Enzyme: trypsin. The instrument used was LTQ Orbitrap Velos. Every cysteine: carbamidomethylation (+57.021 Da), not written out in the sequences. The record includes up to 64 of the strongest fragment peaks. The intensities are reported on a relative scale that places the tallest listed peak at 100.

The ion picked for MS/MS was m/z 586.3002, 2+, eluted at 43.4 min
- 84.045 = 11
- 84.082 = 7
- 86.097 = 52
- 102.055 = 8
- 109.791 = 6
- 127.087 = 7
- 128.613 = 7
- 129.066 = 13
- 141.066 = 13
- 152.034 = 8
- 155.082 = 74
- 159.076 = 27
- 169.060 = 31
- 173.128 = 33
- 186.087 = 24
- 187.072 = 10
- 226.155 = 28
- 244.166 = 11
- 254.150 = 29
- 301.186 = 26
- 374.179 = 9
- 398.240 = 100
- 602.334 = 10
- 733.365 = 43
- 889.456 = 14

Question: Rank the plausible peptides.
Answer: GQPGVMGFPGPK (99%)

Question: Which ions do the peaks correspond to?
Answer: 398.240 y4, 155.082 internal-PG, 733.365 y7, 169.060 b2-17, 254.150 internal-PGV, 226.155 y2-18, 301.186 y3, 186.087 b2, 889.456 y9, 244.166 y2, 84.045 imm(Q-17), 602.334 y6, 127.087 internal-PG-28, 84.082 imm(K-17)